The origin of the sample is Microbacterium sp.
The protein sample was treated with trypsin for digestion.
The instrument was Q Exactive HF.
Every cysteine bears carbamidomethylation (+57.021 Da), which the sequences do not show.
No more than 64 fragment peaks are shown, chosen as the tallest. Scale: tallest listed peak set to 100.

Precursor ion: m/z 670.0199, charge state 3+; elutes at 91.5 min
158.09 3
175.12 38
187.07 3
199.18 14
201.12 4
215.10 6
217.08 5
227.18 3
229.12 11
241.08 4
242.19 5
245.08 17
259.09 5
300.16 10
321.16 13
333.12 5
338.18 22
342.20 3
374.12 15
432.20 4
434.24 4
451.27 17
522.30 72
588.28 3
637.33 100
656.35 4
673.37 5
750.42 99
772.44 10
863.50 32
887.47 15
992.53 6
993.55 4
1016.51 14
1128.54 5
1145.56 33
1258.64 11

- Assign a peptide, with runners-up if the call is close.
  IKVNSMVDEEIIDALYR
Confidence: firm

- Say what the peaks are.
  [(158.09, "y(1)-NH3"), (175.12, "y(1)"), (187.07, "internal-DA"), (199.18, "internal-II-CO"), (201.12, "internal-ID-CO"), (215.10, "internal-VD"), (217.08, "internal-DE-CO"), (227.18, "internal-II"), (229.12, "internal-ID"), (241.08, "internal-EE-H2O"), (242.19, "b(2)"), (245.08, "internal-DE"), (259.09, "internal-EE"), (300.16, "internal-IDA"), (321.16, "y(2)-NH3"), (333.12, "internal-NSM"), (338.18, "y(2)"), (342.20, "internal-IID"), (374.12, "internal-DEE"), (434.24, "y(3)-NH3"), (451.27, "y(3)"), (522.30, "y(4)"), (637.33, "y(5)"), (656.35, "b(6)-NH3"), (673.37, "b(6)"), (750.42, "y(6)"), (772.44, "b(7)"), (863.50, "y(7)"), (887.47, "b(8)"), (992.53, "y(8)"), (1016.51, "b(9)"), (1128.54, "b(10)-NH3"), (1145.56, "b(10)"), (1258.64, "b(11)")]